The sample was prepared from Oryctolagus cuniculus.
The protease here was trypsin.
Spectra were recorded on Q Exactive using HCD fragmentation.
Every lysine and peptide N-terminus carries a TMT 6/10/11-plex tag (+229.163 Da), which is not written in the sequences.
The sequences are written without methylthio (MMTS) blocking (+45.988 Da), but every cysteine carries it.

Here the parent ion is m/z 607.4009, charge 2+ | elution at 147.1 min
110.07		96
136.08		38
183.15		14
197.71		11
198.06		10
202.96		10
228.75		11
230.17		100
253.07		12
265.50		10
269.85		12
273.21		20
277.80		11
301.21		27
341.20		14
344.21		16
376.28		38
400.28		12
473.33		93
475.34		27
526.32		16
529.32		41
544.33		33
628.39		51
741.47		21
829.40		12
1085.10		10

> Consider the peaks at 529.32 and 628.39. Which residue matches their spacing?
Observed 99.07, residue mass 99.07, matched to valine (V).

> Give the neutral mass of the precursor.
(m/z − 1.00728) × 2 = 1212.787 Da.

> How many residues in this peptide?
It contains 7 residues.

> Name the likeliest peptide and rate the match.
{"AVEVIPK": "99%"}

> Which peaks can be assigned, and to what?
230.17 whole tag; 473.33 y2; 628.39 b4; 529.32 b3; 376.28 y1; 301.21 b1; 741.47 b5; 273.21 a1; 400.28 b2

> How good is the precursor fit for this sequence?
The error is +2.1 ppm, given a calculated m/z of 607.3997.